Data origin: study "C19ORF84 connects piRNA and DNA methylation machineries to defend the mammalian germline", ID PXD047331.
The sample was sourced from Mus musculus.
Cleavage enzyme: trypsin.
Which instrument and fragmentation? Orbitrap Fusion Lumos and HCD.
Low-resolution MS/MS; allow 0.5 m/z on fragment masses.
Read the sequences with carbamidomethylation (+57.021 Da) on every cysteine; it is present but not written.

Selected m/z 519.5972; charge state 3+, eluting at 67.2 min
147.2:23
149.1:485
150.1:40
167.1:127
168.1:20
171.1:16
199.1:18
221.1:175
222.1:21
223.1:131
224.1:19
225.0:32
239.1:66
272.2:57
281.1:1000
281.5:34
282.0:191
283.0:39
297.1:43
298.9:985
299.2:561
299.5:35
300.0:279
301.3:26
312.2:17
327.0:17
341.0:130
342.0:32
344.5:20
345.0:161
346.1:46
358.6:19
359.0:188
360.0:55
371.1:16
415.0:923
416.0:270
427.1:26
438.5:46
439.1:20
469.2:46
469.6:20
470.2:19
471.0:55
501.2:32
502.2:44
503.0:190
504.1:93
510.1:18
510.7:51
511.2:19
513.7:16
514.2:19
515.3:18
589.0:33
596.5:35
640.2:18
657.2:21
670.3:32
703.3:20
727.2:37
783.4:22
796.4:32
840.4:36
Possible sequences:
1. QQALSAAGTQGPANSR - moderate
Labelled peaks: 221.1: b4(2+) | 239.1: b2-18 | 415.0: b9(2+) | 670.3: b7 | 727.2: b8